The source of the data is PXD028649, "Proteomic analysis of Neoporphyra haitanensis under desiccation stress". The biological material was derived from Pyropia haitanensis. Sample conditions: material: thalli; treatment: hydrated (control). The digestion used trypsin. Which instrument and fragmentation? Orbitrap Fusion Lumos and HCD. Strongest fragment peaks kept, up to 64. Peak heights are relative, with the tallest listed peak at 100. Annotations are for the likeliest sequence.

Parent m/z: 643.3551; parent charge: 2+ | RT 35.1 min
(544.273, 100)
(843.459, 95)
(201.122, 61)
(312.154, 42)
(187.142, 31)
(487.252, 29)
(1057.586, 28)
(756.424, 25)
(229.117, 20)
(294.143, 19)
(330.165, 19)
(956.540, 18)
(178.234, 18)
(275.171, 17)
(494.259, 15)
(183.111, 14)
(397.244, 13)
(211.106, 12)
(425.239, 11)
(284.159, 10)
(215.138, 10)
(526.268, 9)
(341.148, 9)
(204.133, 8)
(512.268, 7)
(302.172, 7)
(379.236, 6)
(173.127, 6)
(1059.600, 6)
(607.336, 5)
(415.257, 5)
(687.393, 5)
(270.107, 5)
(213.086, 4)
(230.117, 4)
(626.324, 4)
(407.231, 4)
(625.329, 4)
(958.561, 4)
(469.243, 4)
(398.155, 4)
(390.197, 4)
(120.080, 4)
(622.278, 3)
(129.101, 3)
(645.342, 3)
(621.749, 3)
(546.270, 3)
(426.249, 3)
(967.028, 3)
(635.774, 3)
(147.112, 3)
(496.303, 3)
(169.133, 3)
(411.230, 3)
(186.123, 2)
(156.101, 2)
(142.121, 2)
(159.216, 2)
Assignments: 129.10 (y1-H2O), 147.11 (y1), 186.12 (y2-H2O), 187.14 (TI-CO internal), 201.12 (a2), 204.13 (y2), 211.11 (b2-H2O), 213.09 (PD internal), 215.14 (TI internal), 229.12 (b2), 270.11 (GPD internal), 275.17 (y3), 302.17 (a3), 312.15 (b3-H2O), 330.17 (b3), 341.15 (GPDA internal), 390.20 (y4), 415.26 (TISL internal), 425.24 (b4-H2O), 469.24 (y5-H2O), 487.25 (y5), 512.27 (b5-H2O), 544.27 (y6), 625.33 (y7-H2O), 756.42 (y8), 843.46 (y9), 956.54 (y10), 1057.59 (y11)
Candidates:
#1 EVTISLVGPDAGK, confident, 99%
Error: +2.4 ppm
Matched intensity: 76%
Bonds covered: 10 of 12
Measured neutral mass: 1284.696 Da
Order not fixed by the main ion series: E1-V2, L6-V7